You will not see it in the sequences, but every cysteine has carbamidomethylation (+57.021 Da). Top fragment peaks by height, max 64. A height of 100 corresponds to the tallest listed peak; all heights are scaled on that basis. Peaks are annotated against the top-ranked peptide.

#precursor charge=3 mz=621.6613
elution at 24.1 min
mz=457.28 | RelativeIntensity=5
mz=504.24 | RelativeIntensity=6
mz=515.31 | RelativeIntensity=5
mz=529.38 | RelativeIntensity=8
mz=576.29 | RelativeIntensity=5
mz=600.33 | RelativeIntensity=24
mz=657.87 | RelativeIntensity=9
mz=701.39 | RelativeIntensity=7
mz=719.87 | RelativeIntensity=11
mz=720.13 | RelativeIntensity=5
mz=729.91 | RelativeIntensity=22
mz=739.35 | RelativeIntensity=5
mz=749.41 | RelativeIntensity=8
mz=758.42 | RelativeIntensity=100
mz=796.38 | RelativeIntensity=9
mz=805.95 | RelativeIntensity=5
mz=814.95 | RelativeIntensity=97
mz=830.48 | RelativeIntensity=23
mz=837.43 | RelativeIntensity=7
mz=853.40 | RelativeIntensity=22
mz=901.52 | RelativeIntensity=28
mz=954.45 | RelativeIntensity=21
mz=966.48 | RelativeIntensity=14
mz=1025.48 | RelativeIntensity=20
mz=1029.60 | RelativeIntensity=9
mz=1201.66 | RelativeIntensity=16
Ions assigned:
529.38: y4
830.48: y7
901.52: y8
1029.60: y9
515.31: y9++
1201.66: y11
657.87: y12++
701.39: y13++
729.91: y14++
758.42: y15++
814.95: y16++
749.41: y15-H2O++
805.95: y16-H2O++
600.33: parent-CH4SO+++
Matches:
  SM(+15.99)IGGSLGDKAGEDLKLR | 99%
Molecular formula: C77H135N23O28S
Precursor error: +2.8 ppm
Explained intensity: 74%
Bond coverage: 10 of 17
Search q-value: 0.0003
Residues the ladder does not order: S1-M2, G8-D9, G12-D14, L15-R18
Likely also present: AFATGGYAAMQR, 2+, precursor 622.30. Ions: b8 739.35, y7 796.38, y8 853.40, y9 954.45, y10 1025.48

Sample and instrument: Organism(s): Arabidopsis thaliana. The sample: material: rosette leaf, StrepTactin affinity eluate. Proteins were subjected to digestion with trypsin. The data come from Q Exactive.